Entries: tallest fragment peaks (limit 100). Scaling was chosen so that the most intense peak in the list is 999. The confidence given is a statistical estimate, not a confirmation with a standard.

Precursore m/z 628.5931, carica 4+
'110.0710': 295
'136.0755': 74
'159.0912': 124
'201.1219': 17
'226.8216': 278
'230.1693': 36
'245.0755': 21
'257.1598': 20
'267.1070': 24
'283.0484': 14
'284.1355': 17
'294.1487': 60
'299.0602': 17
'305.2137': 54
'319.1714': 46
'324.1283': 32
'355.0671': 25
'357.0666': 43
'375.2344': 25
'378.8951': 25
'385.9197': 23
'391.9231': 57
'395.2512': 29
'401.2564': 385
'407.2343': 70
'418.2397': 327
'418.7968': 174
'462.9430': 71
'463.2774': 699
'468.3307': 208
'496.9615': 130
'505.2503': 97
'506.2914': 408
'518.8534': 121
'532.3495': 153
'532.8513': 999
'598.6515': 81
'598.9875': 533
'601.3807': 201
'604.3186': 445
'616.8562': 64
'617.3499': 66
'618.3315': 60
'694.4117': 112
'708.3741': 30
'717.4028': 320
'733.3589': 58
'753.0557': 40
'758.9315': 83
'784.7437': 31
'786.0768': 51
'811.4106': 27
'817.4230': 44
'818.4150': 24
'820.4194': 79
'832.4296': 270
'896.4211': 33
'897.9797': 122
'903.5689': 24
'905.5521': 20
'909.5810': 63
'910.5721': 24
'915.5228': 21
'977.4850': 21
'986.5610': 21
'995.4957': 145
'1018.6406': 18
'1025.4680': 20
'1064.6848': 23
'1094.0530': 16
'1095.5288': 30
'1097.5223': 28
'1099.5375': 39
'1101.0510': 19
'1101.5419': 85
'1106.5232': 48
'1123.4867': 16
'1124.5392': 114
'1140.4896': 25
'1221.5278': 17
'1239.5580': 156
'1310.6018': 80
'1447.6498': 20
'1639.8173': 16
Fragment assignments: 418.2397: y4; 604.3186: y5; 717.4028: y6; 832.4296: y7; 995.4957: y8; 1124.5392: y9; 1239.5580: y10; 1310.6018: y11; 1447.6498: y12; 418.7968: b2 2+; 468.3307: b3 2+; 1064.6848: b4; 532.8513: b4 2+; 601.3807: b5 2+; 401.2564: b5 3+; 694.4117: b7 2+; 463.2774: b7 3+; 758.9315: b8 2+; 506.2914: b8 3+; 897.9797: b10 2+; 598.9875: b10 3+; 257.1598: y2-NH3; 294.1487: y5-NH3 2+; 977.4850: y8-H2O; 1106.5232: y9-H2O; 245.0755: internal-DE; 267.1070: internal-EH; 324.1283: internal-HAD; 110.0710: imm H; 136.0755: imm Y; 159.0912: imm W; 305.2137: tag ion
First choice: (+304.21)-VK(+304.21)VEHADEYDLWGSRV
Match confidence: 99%
PTMs: a TMTpro tag on the N-terminus and a TMTpro tag on K2 | Monoisotopic mass: 2510.3415 Da | Intensity explained: 73% | Bond coverage: 11 of 15

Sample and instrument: The proteins were cleaved with trypsin. Instrument of acquisition: Orbitrap Fusion Lumos.